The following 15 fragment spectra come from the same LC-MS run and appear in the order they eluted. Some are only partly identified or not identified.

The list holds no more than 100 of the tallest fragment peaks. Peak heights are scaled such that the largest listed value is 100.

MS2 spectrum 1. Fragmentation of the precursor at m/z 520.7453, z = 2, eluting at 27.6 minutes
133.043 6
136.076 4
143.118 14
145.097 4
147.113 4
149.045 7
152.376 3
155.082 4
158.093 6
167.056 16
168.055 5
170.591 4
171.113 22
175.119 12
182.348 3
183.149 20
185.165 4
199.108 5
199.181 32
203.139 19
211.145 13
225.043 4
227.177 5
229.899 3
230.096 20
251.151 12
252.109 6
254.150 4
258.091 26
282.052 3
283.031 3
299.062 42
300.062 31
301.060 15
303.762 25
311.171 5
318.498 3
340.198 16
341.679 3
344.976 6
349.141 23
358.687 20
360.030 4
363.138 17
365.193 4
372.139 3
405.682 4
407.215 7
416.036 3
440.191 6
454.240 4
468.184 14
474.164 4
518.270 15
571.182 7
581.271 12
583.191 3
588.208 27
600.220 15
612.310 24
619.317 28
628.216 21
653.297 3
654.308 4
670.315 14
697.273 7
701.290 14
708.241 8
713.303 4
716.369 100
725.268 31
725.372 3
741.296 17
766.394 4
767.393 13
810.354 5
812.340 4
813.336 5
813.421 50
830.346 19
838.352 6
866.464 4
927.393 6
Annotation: 203.139 y2, 340.198 y3, 454.240 y4, 670.315 y6, 830.346 y7, 927.393 y8, 211.145 b2, 701.290 b6, 838.352 b7, 812.340 y7-H2O, 183.149 a2, 810.354 a7, 133.043 imm(C(cam))
Best candidate: LPC[Carbamidomethyl]SENHLA
P(correct): 85%
Alternative assignments: another sequence or form (prob. 15%)

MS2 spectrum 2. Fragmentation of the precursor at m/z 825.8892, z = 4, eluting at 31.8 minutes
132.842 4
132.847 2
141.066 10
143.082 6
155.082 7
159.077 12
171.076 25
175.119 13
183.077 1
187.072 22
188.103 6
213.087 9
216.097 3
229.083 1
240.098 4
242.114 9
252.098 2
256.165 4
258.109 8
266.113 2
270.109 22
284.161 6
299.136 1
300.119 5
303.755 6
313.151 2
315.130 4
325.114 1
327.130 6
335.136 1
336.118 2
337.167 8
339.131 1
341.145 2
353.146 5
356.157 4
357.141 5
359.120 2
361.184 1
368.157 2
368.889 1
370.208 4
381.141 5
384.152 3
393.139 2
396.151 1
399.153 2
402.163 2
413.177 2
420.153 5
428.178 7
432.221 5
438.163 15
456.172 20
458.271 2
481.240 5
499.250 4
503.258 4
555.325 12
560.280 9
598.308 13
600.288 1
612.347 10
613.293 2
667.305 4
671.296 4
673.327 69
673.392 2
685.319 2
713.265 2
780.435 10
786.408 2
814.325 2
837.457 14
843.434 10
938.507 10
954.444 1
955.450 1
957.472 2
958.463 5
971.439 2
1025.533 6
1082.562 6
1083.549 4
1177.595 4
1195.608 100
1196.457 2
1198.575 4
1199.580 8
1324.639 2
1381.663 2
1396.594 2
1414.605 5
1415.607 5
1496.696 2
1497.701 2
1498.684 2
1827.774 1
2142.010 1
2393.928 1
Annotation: no assignments
Best candidate: none found

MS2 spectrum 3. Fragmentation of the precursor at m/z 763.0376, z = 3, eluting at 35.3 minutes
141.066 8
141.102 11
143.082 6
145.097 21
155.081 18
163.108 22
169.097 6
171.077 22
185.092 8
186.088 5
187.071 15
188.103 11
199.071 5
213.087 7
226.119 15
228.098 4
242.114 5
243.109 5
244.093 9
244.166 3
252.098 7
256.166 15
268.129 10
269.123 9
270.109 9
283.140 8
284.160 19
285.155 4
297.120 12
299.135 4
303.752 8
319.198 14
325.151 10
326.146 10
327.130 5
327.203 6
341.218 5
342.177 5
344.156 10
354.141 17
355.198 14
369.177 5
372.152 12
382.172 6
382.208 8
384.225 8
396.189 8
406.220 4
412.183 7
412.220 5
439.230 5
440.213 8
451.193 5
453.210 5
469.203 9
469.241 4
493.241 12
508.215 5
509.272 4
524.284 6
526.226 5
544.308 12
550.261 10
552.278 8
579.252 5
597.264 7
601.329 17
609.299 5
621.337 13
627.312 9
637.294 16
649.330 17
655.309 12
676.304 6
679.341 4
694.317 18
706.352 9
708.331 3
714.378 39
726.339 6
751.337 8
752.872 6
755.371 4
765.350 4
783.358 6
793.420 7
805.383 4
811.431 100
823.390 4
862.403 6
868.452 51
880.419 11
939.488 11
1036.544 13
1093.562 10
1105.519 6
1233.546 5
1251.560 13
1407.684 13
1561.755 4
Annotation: no assignments
Best candidate: not identified

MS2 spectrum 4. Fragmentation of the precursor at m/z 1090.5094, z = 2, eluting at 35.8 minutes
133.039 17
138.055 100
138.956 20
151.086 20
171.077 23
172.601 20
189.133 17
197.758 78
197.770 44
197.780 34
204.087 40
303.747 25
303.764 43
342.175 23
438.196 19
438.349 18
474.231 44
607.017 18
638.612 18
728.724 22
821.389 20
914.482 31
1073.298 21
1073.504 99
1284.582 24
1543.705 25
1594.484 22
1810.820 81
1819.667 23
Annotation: 474.231 y4, 1073.504 y10, 1543.705 y16, 1810.820 y19, 171.077 b2, 1284.582 y13-H2O, 438.196 int. P[Oxidation]GPP[Oxidation]G
Best candidate: GP[Oxidation]AGAP[Oxidation]GPP[Oxidation]GAAGTP[Oxidation]GLQGMP[Oxidation]GER
P(correct): 30%
Alternative assignments: another sequence or form (prob. 70%)

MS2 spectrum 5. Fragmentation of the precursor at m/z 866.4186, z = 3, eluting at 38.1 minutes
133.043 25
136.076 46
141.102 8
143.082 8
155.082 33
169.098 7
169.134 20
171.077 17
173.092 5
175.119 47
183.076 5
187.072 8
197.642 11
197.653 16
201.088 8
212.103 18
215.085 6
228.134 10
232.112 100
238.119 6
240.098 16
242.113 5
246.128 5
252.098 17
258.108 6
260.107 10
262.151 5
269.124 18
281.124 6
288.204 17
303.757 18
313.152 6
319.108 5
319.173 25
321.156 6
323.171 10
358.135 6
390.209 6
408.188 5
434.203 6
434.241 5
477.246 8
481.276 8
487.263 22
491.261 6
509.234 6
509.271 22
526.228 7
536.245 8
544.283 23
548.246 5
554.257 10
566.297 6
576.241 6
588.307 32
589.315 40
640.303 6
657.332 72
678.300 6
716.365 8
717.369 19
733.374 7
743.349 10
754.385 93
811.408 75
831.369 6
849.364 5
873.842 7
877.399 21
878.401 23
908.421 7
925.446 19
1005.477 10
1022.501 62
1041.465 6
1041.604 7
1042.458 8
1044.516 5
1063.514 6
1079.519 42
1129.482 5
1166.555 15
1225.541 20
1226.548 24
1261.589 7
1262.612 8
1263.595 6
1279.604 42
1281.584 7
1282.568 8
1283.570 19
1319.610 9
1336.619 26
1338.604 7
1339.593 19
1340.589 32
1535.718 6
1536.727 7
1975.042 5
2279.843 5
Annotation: 175.119 y1, 262.151 y2, 319.173 y3, 390.209 y4, 487.263 y5, 544.283 y6, 657.332 y7, 754.385 y8, 811.408 y9, 925.446 y10, 1022.501 y11, 1079.519 y12, 1166.555 y13, 1279.604 y14, 640.303 y14++, 1336.619 y15, 1535.718 y18, 187.072 b2, 358.135 b4, 554.257 b6, 908.421 y10-NH3, 1005.477 y11-NH3, 1261.589 y14-H2O, 1063.514 y25-NH3++, 536.245 b6-H2O, 1044.516 b12-H2O, 141.102 int. PA-CO, 143.082 int. AA, 155.082 int. GP, 169.098 int. PA, 171.077 int. GP[Oxidation], 173.092 int. P[Oxidation]S-CO, 183.076 int. P[Oxidation]S-H2O, 201.088 int. P[Oxidation]S, 212.103 int. PN, 228.134 int. VGA, 240.098 int. GP[Oxidation]S-H2O, 242.113 int. AGP[Oxidation], 258.108 int. GP[Oxidation]S, 269.124 int. NGP, 313.152 int. GPTG, 509.271 int. PVGPTG, 526.228 int. P[Oxidation]SGPNG, 1536.727 y18 iso1
Best candidate: GENGPVGPTGPVGAAGP[Oxidation]SGPNGPP[Oxidation]GPAGSR
P(correct): 75%
Alternative assignments: another sequence or form (prob. 25%)

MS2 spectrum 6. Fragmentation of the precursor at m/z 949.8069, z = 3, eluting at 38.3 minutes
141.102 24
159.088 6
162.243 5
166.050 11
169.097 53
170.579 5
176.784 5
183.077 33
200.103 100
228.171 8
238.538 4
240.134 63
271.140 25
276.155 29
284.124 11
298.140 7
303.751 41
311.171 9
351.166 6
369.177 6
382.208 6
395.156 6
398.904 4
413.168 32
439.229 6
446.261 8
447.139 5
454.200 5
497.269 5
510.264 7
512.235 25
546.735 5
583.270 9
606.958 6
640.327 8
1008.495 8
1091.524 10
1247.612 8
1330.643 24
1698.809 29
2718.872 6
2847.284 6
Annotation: 276.155 y2, 446.261 y4, 1091.524 y10, 1330.643 y13, 1698.809 y17, 200.103 b2, 271.140 b3, 439.229 b5, 510.264 b6, 183.077 b2-NH3, 351.166 b4-NH3, 141.102 int. AP-CO, 169.097 int. AP, 228.171 int. VK, 240.134 int. APA, 284.124 int. PAD, 298.140 int. PAE, 311.171 int. APAA, 369.177 int. PAEA, 413.168 int. PADE, 512.235 int. PADEV, 640.327 int. PADEVK
Best candidate: AQAPAAPADEVKPAEAPAAN[Deamidated]SDQTVAVKE
P(correct): 60%
Alternative assignments: AQAPAAPADEVKPAEAPAANSDQ[Deamidated]TVAVKE (prob. 20%); another sequence or form (prob. 20%)
Too few site-determining ions to place the modification firmly.

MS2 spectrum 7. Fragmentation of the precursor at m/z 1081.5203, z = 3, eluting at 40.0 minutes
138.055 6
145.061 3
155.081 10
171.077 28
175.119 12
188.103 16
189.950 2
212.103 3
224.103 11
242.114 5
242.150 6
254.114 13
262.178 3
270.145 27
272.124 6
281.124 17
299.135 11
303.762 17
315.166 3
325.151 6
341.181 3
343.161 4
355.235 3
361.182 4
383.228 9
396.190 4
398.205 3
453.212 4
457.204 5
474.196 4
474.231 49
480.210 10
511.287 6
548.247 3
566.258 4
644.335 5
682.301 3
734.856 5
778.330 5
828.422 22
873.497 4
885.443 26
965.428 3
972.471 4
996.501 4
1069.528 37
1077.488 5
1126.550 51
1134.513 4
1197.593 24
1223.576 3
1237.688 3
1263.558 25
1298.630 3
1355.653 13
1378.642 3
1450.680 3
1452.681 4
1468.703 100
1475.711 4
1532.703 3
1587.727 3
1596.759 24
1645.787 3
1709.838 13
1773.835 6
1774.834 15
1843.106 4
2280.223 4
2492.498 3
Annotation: no assignments
Best candidate: unidentified

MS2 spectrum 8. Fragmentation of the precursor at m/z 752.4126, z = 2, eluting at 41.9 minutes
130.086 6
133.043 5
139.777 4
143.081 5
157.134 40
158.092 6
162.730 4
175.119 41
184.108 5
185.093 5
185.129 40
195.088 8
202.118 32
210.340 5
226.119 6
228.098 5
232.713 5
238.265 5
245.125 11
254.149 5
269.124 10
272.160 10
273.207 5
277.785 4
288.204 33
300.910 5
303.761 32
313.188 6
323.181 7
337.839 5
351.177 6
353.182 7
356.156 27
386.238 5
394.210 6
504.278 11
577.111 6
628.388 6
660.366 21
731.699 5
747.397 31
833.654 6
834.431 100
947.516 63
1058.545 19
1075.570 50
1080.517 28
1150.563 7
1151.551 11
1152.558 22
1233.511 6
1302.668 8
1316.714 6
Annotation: 175.119 y1, 288.204 y2, 504.278 y4, 660.366 y6, 747.397 y7, 834.431 y8, 947.516 y9, 1075.570 y10, 185.129 b2, 272.160 b3, 158.092 y1-NH3, 1058.545 y10-NH3, 254.149 b3-H2O, 157.134 a2
Best candidate: ALSRQLSSGVSEIR via the M+1 peak
P(correct): 50%
Alternative assignments: ALSRQ[Deamidated]LSSGVSEIR (prob. 40%)
Either deamidation, or the instrument picked a heavier isotope.

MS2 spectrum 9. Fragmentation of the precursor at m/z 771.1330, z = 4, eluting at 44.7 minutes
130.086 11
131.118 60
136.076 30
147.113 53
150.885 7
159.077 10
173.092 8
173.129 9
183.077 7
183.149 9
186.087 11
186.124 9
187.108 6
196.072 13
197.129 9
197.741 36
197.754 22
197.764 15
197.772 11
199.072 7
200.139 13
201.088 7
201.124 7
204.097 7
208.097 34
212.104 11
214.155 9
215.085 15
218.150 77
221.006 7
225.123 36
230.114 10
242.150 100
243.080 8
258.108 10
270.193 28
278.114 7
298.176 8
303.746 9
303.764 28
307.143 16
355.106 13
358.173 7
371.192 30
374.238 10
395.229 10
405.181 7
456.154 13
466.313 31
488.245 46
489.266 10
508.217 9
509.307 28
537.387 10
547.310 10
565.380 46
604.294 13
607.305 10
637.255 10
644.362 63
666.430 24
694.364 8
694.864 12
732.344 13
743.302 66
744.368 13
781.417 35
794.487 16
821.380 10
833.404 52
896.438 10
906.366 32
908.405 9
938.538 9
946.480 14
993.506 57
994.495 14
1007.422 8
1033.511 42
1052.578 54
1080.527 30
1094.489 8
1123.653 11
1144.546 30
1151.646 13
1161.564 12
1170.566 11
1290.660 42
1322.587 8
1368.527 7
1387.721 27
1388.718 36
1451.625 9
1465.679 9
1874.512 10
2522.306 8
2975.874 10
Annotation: 147.113 y1, 218.150 y2, 547.310 y5, 644.362 y6, 781.417 y7, 896.438 y8, 993.506 y9, 1080.527 y10, 1290.660 y12, 1387.721 y13, 694.364 y13++, 242.150 b2, 371.192 b3, 130.086 y1-NH3, 200.139 y2-H2O, 201.124 y2-NH3, 488.245 y9-H2O++, 225.123 b2-NH3, 214.155 a2, 212.104 int. AGT-H2O, 230.114 int. AGT, 258.108 int. EAG, 298.176 int. PLS, 395.229 int. PPLS, 607.305 int. PPLSPD, 637.255 int. PEDHAS, 694.864 y13++ iso1, 1388.718 y13 iso1
Best candidate: LQEAGTGQSPEDHASLAPPLSPDHPSLEAK via the M+2 peak
P(correct): 90%

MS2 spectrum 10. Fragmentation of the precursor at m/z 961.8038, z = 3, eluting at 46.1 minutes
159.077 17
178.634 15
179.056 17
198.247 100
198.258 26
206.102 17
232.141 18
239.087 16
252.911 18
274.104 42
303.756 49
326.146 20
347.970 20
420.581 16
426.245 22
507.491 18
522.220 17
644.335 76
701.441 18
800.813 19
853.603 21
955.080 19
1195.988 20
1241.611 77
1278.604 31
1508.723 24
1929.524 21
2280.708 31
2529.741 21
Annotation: 232.141 y2, 644.335 y6, 1241.611 y12, 1508.723 y15, 159.077 b2, 274.104 b3, 1278.604 b14
Best candidate: TGDAGPLGERGPP[Oxidation]GPP[Oxidation]GPP[Oxidation]GEQGLP[Oxidation]GLEGR
P(correct): 30%
Alternative assignments: another sequence or form (prob. 70%)

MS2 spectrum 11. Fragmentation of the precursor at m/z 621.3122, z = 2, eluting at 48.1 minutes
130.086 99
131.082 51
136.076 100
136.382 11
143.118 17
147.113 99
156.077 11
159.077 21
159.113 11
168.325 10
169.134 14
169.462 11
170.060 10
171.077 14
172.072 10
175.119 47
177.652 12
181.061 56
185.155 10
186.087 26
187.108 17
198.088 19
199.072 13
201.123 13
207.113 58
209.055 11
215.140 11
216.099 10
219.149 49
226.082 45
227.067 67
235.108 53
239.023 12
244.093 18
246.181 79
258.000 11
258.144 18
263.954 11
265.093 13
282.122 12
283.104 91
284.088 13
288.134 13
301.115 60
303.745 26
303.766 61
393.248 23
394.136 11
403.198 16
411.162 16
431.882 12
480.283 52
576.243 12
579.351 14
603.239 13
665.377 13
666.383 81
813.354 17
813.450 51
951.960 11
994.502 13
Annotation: 147.113 y1, 246.181 y2, 393.248 y3, 480.283 y4, 579.351 y5, 666.383 y6, 813.450 y7, 244.093 b2, 301.115 b3, 576.243 b5, 130.086 y1-NH3, 226.082 b2-H2O, 227.067 b2-NH3, 283.104 b3-H2O, 284.088 b3-NH3, 411.162 b4-H2O, 216.099 a2, 159.113 int. SV-CO, 186.087 int. GQ, 187.108 int. SV, 207.113 int. FS-CO, 235.108 int. FS
Best candidate: QN[Deamidated]GQFSVSFVK
P(correct): 60%
Alternative assignments: Q[Deamidated]NGQFSVSFVK (prob. 40%)
Too few site-determining ions to place the modification firmly.

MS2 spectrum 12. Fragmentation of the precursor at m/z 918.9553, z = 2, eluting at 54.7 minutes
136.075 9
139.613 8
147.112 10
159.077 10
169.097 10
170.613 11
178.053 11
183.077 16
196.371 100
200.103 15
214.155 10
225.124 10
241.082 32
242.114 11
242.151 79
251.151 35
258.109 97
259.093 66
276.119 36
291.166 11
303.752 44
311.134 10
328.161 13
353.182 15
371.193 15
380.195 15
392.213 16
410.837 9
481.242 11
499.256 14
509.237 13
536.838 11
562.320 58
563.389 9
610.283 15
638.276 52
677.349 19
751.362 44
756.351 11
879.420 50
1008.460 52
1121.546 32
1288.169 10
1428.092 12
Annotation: 276.119 y2, 251.151 b2, 380.195 b3, 509.237 b4, 638.276 b5, 751.362 b6, 879.420 b7, 1008.460 b8, 1121.546 b9, 258.109 y2-H2O, 259.093 y2-NH3, 371.193 y3-H2O, 499.256 y4-H2O, 481.242 a4, 610.283 a5, 200.103 int. QA, 214.155 int. IQ-CO, 242.151 int. IQ, 328.161 int. QAQ
Best candidate: LHEEEIQELQAQIQE
P(correct): 99%

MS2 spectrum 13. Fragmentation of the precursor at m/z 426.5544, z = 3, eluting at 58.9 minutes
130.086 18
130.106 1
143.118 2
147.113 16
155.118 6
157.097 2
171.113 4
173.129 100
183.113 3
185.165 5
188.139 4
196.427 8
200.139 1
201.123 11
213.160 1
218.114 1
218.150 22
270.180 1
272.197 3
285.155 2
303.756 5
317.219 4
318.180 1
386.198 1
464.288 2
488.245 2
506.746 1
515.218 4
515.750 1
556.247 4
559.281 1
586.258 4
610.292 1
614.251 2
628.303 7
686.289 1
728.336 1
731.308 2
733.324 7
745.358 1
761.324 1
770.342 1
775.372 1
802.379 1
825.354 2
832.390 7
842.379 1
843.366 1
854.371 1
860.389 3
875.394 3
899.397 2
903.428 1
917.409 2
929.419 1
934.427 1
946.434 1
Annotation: no assignments
Best candidate: unassigned

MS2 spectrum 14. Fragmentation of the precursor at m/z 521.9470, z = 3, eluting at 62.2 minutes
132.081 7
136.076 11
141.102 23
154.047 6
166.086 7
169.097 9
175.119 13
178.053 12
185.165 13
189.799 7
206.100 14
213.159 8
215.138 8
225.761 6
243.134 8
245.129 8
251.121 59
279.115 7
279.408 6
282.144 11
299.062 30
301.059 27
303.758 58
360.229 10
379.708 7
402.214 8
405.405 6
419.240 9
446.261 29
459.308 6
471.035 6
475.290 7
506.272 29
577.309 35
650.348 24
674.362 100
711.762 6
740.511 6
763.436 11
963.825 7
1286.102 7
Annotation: 175.119 y1, 419.240 y3, 506.272 y4, 577.309 y5, 674.362 y6, 213.159 b2, 360.229 b3, 402.214 y3-NH3, 245.129 y4-NH3++, 185.165 a2
Best candidate: VLFASEEIPASPFR via the M+1 peak
P(correct): 99%

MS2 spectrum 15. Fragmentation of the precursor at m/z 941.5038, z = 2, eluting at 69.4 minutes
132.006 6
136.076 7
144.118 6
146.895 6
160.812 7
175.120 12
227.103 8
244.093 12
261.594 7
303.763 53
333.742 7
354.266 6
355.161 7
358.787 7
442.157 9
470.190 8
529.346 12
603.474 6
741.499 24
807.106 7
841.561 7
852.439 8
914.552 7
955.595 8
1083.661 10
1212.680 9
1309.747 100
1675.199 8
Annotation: 175.120 y1, 529.346 y5, 741.499 y7, 955.595 y9, 1083.661 y10, 1309.747 y12, 227.103 int. PE, 244.093 int. QD, 355.161 int. PEQ, 470.190 int. PEQD
Best candidate: LSEN[Deamidated]GAPEQDVLVAIGLR
P(correct): 85%
Alternative assignments: another sequence or form (prob. 15%)

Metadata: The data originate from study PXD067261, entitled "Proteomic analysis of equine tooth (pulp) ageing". Origin (species): Equus caballus. Proteins were digested with trypsin. The measurements were made on Q Exactive HF.